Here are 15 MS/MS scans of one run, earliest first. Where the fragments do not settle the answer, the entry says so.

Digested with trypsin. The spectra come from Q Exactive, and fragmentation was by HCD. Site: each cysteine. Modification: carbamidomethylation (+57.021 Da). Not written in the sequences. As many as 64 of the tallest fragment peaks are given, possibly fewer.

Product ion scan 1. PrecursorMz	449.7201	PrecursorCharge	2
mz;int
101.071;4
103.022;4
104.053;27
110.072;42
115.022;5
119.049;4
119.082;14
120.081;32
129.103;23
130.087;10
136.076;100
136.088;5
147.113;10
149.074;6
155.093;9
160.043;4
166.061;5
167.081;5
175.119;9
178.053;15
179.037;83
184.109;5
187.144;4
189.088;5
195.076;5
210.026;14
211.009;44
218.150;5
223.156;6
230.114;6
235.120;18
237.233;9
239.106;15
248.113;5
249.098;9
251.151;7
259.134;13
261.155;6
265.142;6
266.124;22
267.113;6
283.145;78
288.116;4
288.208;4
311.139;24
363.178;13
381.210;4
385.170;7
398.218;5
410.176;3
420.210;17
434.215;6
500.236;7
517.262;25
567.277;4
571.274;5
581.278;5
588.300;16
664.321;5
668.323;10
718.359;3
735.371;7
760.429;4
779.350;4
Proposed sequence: no confident match

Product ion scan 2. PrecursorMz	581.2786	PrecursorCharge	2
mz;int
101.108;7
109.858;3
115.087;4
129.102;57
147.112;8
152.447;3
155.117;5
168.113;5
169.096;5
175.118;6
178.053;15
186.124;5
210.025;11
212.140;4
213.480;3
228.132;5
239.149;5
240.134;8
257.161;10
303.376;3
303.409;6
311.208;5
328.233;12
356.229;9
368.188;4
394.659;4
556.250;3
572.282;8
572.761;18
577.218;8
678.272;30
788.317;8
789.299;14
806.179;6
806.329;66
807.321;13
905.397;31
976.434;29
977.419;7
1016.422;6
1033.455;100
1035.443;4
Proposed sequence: KQHQQM(+15.99)MSK
Estimated confidence: outside chance
Competing matches: KQHQQMM(+15.99)SK, outside chance
Too few site-determining ions to place the modification firmly.
Marked peaks (best match): a1 101.108, y1-H2O 129.102, y1 147.112, b2-H2O 239.149, b2-NH3 240.134, b2 257.161, parent-H2O 2+ 572.282, parent-NH3 2+ 572.761, y7 905.397, y8-NH3 1016.422, y8 1033.455

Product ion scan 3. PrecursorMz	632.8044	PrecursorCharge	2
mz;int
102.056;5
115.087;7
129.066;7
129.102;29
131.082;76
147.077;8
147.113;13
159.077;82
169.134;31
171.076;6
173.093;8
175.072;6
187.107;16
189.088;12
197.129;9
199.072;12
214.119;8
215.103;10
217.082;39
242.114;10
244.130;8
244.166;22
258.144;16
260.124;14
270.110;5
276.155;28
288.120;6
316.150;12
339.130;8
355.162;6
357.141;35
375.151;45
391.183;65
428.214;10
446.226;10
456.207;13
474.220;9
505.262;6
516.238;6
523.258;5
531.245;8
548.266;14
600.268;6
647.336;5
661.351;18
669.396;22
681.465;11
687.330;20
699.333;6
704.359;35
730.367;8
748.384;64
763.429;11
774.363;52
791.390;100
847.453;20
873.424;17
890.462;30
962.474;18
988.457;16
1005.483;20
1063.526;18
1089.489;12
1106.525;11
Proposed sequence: unknown

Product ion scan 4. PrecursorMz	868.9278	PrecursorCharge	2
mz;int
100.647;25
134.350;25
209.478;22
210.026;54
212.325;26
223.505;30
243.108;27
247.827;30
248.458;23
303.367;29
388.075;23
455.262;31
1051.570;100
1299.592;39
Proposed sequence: NQENEAPVTPTTPNPK
Estimated confidence: uncertain
Marked peaks: b2 243.108, y4 455.262, y10 1051.570

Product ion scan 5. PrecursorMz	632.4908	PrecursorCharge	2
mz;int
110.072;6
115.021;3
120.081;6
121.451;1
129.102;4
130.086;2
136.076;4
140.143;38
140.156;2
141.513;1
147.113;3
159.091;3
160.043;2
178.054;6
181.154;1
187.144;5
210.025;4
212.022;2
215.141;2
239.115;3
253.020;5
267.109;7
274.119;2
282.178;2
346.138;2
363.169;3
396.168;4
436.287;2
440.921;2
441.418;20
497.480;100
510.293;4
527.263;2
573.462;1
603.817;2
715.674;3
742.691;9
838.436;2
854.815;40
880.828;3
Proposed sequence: unknown

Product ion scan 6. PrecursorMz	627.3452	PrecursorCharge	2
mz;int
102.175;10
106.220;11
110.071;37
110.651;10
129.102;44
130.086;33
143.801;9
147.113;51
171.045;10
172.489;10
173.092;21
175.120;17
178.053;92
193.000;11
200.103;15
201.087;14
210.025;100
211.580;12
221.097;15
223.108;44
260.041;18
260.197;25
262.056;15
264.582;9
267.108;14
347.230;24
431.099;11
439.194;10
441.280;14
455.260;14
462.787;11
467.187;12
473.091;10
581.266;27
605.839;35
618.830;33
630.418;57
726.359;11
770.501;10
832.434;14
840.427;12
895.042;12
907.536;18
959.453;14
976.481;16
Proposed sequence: no peptide assigned

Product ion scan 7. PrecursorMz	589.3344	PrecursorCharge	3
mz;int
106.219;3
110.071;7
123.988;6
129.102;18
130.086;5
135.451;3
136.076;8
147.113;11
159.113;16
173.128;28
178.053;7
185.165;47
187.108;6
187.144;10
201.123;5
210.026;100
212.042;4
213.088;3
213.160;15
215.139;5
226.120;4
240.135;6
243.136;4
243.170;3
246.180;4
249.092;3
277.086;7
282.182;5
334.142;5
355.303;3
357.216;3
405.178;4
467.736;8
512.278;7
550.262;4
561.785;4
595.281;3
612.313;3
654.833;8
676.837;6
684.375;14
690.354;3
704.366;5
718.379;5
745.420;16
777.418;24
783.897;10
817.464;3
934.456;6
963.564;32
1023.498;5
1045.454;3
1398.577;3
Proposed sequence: LVSVM(+15.99)EKPQLLHEVK
Estimated confidence: probable
Marked peaks: imm. H 110.071, y1-H2O 129.102, y1-NH3 130.086, y1 147.113, a2 185.165, b2 213.160, y2 246.180, b3-H2O 282.182, int SVM(+15.99) 334.142, y3-H2O 357.216, int M(+15.99)EK 405.178, y4 512.278, y11 2+ 684.375, y13-CH4SO 2+ 745.420, y13 2+ 777.418, y8 963.564

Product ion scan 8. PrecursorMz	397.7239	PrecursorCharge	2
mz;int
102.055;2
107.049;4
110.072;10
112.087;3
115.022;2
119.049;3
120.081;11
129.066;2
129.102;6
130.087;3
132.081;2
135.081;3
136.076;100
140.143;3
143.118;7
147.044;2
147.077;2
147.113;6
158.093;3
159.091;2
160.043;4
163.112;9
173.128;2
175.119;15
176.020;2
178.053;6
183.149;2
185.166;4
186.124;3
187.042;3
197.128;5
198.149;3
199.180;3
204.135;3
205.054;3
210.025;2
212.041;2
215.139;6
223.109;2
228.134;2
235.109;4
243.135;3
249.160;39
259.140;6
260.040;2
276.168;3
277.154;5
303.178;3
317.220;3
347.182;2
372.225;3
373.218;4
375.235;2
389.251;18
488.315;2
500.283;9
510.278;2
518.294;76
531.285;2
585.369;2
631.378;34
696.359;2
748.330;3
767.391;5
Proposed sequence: YISNLGK
Estimated confidence: favoured
Marked peaks: y1-H2O 129.102, y1-NH3 130.087, imm. Y 136.076, y1 147.113, y2-H2O 186.124, y2 204.135, int NL 228.134, a2 249.160, b2 277.154, y3 317.220, y5-H2O 500.283, y5 518.294, y6 631.378

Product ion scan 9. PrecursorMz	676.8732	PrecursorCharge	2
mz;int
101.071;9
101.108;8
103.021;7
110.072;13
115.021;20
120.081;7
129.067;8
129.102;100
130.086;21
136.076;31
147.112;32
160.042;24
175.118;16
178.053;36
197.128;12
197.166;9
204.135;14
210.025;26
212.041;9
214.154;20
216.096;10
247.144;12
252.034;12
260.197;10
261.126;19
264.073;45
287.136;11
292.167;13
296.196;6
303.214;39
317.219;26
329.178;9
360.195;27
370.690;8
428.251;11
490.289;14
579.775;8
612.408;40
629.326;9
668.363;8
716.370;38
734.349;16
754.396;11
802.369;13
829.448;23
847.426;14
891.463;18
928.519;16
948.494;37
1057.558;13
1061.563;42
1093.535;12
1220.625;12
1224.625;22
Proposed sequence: KYLTIEDTEIK
Estimated confidence: probable
Marked peaks: a1 101.108, y1-H2O 129.102, y1-NH3 130.086, imm. Y 136.076, y1 147.112, y2 260.197, b2 292.167, y4 490.289, parent-NH3 2+ 668.363, y6 734.349, y7 847.426, y8 948.494, y9 1061.563, b9 1093.535, y10 1224.625

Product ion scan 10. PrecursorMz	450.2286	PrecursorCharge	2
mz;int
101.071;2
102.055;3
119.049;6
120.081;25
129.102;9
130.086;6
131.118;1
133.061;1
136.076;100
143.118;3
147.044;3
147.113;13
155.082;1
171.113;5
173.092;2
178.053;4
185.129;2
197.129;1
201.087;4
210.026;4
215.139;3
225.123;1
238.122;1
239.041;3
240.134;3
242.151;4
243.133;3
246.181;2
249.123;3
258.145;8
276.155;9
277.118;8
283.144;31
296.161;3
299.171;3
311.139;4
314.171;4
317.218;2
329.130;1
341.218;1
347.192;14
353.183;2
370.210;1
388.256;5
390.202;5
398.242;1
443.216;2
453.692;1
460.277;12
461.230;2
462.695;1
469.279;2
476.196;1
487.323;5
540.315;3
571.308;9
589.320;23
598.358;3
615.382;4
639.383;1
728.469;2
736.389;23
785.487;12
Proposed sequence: YFELAEK
Estimated confidence: secure
Marked peaks: imm. E 102.055, imm. F 120.081, y1-H2O 129.102, y1-NH3 130.086, imm. Y 136.076, y1 147.113, int AE-CO 173.092, int LA 185.129, int AE 201.087, int EL-CO 215.139, int EL-H2O 225.123, int EL 243.133, int FE-CO 249.123, y2-H2O 258.145, y2 276.155, int FE 277.118, a2 283.144, int ELA-H2O 296.161, b2 311.139, int ELA 314.171, y3 347.192, int FEL 390.202, int ELAE 443.216, y4 460.277, y5-H2O 571.308, y5 589.320, y6 736.389
Probable co-eluting peptide: IGLQVAAVK (2+, m/z 449.79): b2 171.113, y2 246.181, y3 317.218, y4 388.256, y5 487.323, y6 615.382, y7 728.469, y8 785.487

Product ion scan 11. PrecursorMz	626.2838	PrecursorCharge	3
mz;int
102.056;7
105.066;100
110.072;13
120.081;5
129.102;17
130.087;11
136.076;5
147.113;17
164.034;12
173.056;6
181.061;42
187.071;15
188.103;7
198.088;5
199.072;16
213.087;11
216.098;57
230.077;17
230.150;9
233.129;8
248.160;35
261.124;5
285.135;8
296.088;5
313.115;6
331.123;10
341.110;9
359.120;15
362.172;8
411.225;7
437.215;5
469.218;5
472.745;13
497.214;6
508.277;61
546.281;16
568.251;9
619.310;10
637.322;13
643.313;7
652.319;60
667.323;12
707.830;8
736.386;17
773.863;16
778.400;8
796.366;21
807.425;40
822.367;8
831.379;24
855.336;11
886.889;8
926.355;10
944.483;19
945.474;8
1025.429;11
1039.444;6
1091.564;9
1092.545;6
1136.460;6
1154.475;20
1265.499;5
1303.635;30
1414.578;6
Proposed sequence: unknown

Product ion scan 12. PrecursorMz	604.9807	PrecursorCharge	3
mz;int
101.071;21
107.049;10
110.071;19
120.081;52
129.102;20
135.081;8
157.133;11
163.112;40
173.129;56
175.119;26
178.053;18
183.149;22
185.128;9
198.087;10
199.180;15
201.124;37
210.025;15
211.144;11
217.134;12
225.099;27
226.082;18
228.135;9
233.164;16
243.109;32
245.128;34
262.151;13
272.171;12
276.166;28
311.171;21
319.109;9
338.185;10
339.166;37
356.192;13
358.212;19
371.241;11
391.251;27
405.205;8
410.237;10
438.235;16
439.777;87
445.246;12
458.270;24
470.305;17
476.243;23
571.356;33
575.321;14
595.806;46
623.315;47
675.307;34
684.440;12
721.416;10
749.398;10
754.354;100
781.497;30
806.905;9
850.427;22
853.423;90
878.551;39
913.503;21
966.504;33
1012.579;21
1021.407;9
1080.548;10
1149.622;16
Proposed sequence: unassigned

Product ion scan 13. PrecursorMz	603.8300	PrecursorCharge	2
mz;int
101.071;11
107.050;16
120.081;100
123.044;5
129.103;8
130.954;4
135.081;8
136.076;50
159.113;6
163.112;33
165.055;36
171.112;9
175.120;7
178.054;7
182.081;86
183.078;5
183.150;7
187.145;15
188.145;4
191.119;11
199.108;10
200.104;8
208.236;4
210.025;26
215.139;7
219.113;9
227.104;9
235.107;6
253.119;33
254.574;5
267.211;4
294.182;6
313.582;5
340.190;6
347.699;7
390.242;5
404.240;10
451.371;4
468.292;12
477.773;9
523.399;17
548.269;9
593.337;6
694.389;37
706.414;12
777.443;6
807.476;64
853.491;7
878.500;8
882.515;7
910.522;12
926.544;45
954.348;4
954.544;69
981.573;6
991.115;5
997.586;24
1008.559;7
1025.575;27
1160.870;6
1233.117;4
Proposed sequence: none found

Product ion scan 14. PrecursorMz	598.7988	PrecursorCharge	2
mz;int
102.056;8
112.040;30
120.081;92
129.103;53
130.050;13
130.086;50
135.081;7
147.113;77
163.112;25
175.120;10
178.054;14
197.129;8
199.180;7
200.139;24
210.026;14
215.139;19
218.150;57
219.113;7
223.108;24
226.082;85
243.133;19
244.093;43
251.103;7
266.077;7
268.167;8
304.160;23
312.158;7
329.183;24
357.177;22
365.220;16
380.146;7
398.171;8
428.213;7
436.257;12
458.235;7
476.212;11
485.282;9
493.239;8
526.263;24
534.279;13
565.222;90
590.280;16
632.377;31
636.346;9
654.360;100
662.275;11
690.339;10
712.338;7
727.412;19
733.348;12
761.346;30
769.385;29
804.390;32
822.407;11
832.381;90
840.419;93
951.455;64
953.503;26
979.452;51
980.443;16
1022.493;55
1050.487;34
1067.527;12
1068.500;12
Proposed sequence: unknown

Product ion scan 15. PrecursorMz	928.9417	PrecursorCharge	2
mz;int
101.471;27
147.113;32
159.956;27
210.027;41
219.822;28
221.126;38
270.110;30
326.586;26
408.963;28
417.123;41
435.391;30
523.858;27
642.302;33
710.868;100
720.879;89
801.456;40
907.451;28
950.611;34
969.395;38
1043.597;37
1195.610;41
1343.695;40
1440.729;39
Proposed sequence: ADDDPGDQLEEEAVLLK
Estimated confidence: probable
Marked peaks: y1 147.113, b4 417.123, y13 2+ 720.879, y7 801.456, y9 1043.597, y12 1343.695, y13 1440.729